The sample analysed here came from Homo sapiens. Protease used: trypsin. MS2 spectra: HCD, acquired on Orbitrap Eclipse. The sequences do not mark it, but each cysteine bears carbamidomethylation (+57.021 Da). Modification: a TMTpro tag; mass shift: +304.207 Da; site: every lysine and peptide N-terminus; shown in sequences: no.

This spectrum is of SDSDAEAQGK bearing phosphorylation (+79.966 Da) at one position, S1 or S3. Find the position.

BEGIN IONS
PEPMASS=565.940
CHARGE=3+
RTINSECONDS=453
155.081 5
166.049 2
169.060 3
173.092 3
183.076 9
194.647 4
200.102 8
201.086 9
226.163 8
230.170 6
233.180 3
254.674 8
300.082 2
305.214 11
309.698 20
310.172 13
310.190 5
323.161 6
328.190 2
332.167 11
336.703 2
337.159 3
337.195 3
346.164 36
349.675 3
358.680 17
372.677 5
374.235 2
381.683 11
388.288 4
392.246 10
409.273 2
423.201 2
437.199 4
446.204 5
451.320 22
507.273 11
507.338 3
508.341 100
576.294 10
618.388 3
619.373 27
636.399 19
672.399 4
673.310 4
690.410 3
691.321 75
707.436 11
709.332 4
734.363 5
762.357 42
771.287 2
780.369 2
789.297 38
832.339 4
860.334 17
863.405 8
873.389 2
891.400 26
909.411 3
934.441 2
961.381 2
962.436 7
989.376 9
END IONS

The site of modification is S3; the peptide is SDS(ph)DAEAQGK. Agreement with b1 at 392.246 and b2 at 507.273 is found for S3 but not for S1.

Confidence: very strong, 99%
Ions assigned: 173.092 -> int(AE-CO), 183.076 -> int(AE-H2O), 200.102 -> int(AQ), 201.086 -> int(AE), 226.163 -> y1++, 254.674 -> y2++, 305.214 -> whole tag, 310.190 -> y3-NH3++, 392.246 -> b1, 451.320 -> y1, 507.273 -> b2, 508.341 -> y2, 576.294 -> b3-H3PO4, 618.388 -> y3-H2O, 619.373 -> y3-NH3, 636.399 -> y3, 690.410 -> y4-NH3, 691.321 -> b4-H3PO4, 707.436 -> y4, 762.357 -> b5-H3PO4, 771.287 -> b4-H2O, 789.297 -> b4, 832.339 -> a5, 860.334 -> b5, 891.400 -> b6-H3PO4, 961.381 -> a6, 962.436 -> b7-H3PO4, 989.376 -> b6